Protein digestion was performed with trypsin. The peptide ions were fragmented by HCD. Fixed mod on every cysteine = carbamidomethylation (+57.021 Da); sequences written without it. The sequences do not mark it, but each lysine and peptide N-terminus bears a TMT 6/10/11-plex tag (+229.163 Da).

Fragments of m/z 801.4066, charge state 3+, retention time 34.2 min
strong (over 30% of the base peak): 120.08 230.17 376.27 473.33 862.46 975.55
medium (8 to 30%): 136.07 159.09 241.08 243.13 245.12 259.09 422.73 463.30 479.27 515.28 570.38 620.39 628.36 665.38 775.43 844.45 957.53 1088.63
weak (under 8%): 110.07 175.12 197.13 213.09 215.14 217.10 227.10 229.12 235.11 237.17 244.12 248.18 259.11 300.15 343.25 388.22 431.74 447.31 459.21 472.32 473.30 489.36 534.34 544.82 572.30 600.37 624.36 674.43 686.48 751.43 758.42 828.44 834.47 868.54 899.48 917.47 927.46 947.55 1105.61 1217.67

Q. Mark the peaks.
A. 473.33 y2+, 862.46 b6+, 230.17 intact tag, 376.27 y1+, 120.08 imm. F, 975.55 b7+, 628.36 b4+, 844.45 b6-H2O+, 775.43 b5+, 620.39 y3+, 1088.63 b8+, 515.28 b3+, 957.53 b7-H2O+, 241.08 internal EE-H2O, 243.13 internal LE, 259.09 internal EE, 1217.67 b9+, 947.55 a7+, 217.10 internal FS-H2O, 237.17 y2++, 834.47 a6+, 600.37 a4+, 215.14 internal LE-CO, 927.46 y5+, 235.11 internal FS

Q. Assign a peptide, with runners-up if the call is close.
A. PMGIFSILEEECM[Oxidation]FPK
Certainty: secure, 99%

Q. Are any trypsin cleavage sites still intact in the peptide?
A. None present.